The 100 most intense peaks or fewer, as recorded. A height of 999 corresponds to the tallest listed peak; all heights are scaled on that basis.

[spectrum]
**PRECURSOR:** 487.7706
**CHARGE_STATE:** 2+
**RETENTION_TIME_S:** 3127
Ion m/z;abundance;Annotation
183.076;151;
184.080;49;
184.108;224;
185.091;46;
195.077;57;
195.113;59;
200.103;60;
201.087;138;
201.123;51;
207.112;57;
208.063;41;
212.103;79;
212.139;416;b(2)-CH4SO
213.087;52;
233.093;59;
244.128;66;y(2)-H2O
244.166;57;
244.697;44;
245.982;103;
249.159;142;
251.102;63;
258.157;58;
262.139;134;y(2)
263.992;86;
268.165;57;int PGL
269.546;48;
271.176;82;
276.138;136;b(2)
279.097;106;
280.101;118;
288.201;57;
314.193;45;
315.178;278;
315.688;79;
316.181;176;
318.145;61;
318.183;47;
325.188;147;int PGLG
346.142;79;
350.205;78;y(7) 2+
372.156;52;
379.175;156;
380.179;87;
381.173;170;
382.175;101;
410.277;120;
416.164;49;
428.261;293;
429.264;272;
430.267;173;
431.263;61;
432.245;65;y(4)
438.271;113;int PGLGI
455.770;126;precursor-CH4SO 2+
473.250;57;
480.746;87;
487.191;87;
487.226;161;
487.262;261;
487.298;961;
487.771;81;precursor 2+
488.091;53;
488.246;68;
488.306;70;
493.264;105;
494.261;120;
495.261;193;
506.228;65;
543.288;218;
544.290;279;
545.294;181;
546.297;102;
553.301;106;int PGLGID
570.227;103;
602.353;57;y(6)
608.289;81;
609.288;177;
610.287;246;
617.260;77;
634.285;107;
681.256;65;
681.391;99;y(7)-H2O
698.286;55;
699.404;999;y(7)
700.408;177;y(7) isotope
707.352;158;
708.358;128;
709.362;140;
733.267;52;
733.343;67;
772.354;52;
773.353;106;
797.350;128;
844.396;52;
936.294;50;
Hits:
1. M(ox)KPGLGIDK - 99%
Molecular formula: C42H75N11O13S; Theoretical neutral mass: 973.5267 Da; Backbone bonds with an ion: 4 of 8; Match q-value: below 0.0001; Protein's organism: Chlorobaculum tepidum; Measured neutral mass: 973.527 Da; Order not fixed by the main ion series: M1-K2, G4-L5, G6-I7, D8-K9

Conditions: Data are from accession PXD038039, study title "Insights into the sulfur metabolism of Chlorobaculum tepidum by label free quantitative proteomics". This one is from Chlorobaculum tepidum TLS. Experimental condition: material: whole cell lysate; time: 40 hours post incubation. Enzyme: trypsin. The fragments were produced by HCD.